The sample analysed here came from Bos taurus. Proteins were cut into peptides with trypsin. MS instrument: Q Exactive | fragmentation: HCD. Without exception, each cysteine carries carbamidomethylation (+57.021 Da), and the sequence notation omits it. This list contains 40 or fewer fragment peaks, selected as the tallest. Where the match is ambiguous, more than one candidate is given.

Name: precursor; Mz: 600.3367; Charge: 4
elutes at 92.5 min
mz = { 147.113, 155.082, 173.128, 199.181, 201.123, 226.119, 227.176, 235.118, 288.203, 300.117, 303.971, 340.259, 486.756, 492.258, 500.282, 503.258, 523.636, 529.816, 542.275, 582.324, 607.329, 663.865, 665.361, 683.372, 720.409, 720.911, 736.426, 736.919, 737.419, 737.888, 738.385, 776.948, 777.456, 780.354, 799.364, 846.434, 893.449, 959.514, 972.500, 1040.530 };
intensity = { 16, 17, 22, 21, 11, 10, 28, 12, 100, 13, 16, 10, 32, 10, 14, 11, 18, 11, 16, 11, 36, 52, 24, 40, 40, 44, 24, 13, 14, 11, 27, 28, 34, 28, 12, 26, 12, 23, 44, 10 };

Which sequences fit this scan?
VPLSANTYLLLIQPHHTPDLR
ID confidence: high, 98%

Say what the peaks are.
288.203: y(2), 500.282: y(4), 738.385: y(6), 972.500: y(8), 486.756: y(8)^2, 607.329: y(10)^2, 663.865: y(11)^2, 720.409: y(12)^2, 776.948: y(13)^2, 582.324: b(6), 683.372: b(7), 846.434: b(8), 959.514: b(9), 542.275: y(9)-NH3^2, 665.361: b(7)-H2O, 173.128: int. LS-CO, 199.181: int. LL-CO, 201.123: int. LS, 226.119: int. QP, 227.176: int. LL, 235.118: int. PH, 340.259: int. LLL, 720.911: y(12)^2+i, 777.456: y(13)^2+i

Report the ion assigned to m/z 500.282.
m/z 500.282 is y(4): the last 4 residues (PDLR), charge 1+.

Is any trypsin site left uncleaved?
The peptide contains none.

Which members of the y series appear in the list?
y2, y4, y6, y8, y10, y11, y12 and y13.

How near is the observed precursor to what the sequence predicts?
A theoretical m/z of 600.3365 puts the error at +0.3 ppm.